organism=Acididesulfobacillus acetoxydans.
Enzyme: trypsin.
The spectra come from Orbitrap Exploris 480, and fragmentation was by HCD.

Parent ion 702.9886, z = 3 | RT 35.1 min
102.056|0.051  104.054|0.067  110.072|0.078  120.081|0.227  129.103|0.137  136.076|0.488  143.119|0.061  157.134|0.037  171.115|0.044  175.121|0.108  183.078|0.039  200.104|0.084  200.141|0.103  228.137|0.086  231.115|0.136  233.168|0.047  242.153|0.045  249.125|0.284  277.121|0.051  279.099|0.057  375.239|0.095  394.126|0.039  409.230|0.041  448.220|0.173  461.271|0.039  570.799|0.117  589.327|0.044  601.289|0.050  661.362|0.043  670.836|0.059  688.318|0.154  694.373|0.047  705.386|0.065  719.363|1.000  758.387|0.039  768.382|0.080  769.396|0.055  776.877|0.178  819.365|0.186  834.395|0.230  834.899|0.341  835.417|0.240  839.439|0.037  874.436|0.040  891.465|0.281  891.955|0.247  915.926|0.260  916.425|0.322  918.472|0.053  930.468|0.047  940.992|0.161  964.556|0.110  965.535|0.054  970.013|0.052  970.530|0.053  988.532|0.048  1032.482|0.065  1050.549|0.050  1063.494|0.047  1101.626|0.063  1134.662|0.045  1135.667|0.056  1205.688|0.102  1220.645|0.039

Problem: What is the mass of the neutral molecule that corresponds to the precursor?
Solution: Subtract 1.00728 from the m/z and multiply the result by 3: 2105.944 Da.

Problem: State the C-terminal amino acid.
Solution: It is arginine (R).

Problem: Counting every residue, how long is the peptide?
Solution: 17 residues in total.

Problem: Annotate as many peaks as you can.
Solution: 175.121 is y1 | 375.239 is y3 | 570.799 is y9²⁺ | 670.836 is y11²⁺ | 719.363 is y12²⁺ | 776.877 is y13²⁺ | 834.395 is y14²⁺ | 915.926 is y15²⁺ | 277.121 is b2 | 102.056 is a1 | 249.125 is a2 | 279.099 is internal YD | 394.126 is internal YDD | 120.081 is Imm-F | 136.076 is Imm-Y | 834.899 is y14²⁺ isotope | 916.425 is y15²⁺ isotope

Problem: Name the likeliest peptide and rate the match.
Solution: EFYDDPAEFRAFEDLSR [almost certain, 99%]

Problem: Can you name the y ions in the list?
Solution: y1, y3, y9, y11, y12, y13, y14 and y15.

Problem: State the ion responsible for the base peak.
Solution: m/z 719.363: y12²⁺, the last 12 residues (PAEFRAFEDLSR), charge 2+.

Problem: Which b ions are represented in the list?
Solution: b2.

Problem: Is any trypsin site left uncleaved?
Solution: Missed sites: 1, after R10.